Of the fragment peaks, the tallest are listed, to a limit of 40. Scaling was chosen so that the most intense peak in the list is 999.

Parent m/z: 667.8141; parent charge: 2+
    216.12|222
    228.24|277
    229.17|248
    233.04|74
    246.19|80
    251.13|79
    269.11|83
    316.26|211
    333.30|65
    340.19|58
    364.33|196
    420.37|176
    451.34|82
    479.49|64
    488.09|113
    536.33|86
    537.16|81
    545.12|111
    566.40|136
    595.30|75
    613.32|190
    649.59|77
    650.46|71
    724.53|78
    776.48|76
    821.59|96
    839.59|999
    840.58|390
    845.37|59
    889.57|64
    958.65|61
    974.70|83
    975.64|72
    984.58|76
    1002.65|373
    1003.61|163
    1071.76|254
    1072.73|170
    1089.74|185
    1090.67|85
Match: LLHSDTGDYSQV
Assignment confidence: 0.99
Other possibilities: none
Mods: none
Molecular formula: C57H87N15O22
Precursor mass error: -1.0 ppm
Matched intensity: 69%
Organism: Arabidopsis thaliana
Measured neutral mass: 1333.614 Da
Order taken from the database: L1-H3, T6-G7, Q11-V12
Assigned peaks: 246.19: y2, 333.30: y3, 364.33: b3, 451.34: b4, 566.40: b5, 724.53: b7, 839.59: b8, 420.37: b8++, 1002.65: b9, 1089.74: b10, 228.24: y2-H2O, 316.26: y3-NH3, 479.49: y4-NH3, 649.59: b6-H2O, 821.59: b8-H2O, 984.58: b9-H2O, 1071.76: b10-H2O, 840.58: b8 isotope, 1003.61: b9 isotope, 1072.73: b10-H2O isotope, 1090.67: b10 isotope

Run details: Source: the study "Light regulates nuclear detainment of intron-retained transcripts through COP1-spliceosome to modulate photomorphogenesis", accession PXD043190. Sample species: Arabidopsis thaliana. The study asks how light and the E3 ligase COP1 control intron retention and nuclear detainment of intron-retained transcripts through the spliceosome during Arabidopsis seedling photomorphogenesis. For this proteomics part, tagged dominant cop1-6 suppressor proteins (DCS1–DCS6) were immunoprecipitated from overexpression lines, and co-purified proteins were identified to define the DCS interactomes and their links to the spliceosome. Experimental condition: genotype: DCS4 overexpression (Flag tag); treatment: immunoprecipitation bait DCS4 (Flag tag). For digestion, trypsin was used. Recorded with HCD fragmentation (instrument: Orbitrap Fusion). Expect fragment mass errors of up to 0.5 m/z.